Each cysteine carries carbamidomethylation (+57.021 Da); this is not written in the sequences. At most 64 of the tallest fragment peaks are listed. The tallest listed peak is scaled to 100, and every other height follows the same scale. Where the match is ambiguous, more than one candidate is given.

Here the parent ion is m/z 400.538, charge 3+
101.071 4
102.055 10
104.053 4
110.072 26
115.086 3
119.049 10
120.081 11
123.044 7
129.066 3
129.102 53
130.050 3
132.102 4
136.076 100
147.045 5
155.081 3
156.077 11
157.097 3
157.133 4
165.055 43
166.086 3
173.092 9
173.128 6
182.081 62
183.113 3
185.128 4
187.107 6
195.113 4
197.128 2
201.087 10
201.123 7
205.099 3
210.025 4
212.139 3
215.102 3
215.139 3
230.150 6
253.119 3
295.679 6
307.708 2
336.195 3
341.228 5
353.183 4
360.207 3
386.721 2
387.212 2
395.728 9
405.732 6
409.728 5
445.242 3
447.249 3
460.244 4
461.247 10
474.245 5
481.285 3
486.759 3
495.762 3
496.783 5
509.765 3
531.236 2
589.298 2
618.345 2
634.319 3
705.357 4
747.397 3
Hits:
1) TKM[Oxidation]KEIAEAY, 99%
Calculated monoisotopic mass: 1198.5904 Da
Bond coverage: 6 of 9
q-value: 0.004
Fragment matches: imm(E) 102.055, imm(M) 104.053, imm(Y) 136.076, y1 182.081, b2-H2O 212.139, b2 230.150, y2 253.119, b7(2+) 409.728, b8(2+) 474.245, b9(2+) 509.765, b5 634.319, b6 747.397

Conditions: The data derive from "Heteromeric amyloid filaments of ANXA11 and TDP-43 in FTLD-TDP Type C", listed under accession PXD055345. The sample analysed here came from Homo sapiens. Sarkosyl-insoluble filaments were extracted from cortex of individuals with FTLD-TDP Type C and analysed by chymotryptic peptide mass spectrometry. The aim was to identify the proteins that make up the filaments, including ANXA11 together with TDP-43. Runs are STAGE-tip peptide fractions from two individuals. Sample details: material: prefrontal cortex, sarkosyl-insoluble filament extract; clinical group: FTLD-TDP type C; extract: sarkosyl-insoluble, chymotrypsin digest; fraction: 1. The digesting enzyme was chymotrypsin. Data were collected with HCD fragmentation on Q Exactive Plus.